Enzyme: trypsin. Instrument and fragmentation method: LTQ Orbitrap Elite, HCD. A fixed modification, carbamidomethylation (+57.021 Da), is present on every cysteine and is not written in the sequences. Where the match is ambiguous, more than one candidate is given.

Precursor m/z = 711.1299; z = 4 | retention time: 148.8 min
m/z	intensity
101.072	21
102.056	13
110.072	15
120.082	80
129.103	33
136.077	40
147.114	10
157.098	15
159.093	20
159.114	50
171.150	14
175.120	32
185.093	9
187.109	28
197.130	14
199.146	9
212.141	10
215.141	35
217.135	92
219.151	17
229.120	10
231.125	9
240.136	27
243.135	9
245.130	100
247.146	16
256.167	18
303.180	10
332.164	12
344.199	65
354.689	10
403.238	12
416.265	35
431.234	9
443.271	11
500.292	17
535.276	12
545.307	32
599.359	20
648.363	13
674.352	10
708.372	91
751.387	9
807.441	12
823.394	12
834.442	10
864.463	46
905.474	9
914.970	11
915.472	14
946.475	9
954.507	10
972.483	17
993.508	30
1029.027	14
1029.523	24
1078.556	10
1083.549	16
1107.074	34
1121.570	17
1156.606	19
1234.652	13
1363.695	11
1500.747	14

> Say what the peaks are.
101.072 → imm Q
102.056 → imm E
110.072 → imm H
120.082 → imm F
129.103 → internal VG-28
136.077 → imm Y
157.098 → internal VG
159.114 → a2
171.150 → internal VV-28
175.120 → y1
185.093 → internal SP
187.109 → b2
199.146 → internal VV
215.141 → internal EL-28
217.135 → internal PF-28
219.151 → internal FV-28
229.120 → internal ID
243.135 → internal EL
245.130 → internal PF
247.146 → internal FV
256.167 → a3
303.180 → y2
332.164 → internal SPF
344.199 → internal PFV
354.689 → y5^2
403.238 → a4
416.265 → y3
431.234 → b4
443.271 → internal PFVV
500.292 → internal PFVVG
545.307 → y4
599.359 → internal PFVVGV
708.372 → y5
807.441 → y6
864.463 → y7
914.970 → y15^2
915.472 → y15^2 13C
972.483 → y16^2
993.508 → y8
1029.027 → y17^2
1029.523 → y17^2 13C
1078.556 → y18^2
1107.074 → y19^2
1121.570 → y9
1156.606 → y20^2
1234.652 → y10
1363.695 → y11
1500.747 → y12

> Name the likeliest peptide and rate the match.
VSPFVVGVIDAEKHELQEGVYELQR
ID confidence: 99%
Other contenders: none

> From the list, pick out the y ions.
y1, y2, y3, y4, y5, y6, y7, y8, y9, y10, y11, y12, y15, y16, y17, y18, y19 and y20.

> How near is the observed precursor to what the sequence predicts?
The calculated value is m/z 711.1250, and the resulting error is +6.9 ppm.

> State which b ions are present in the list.
b2 and b4.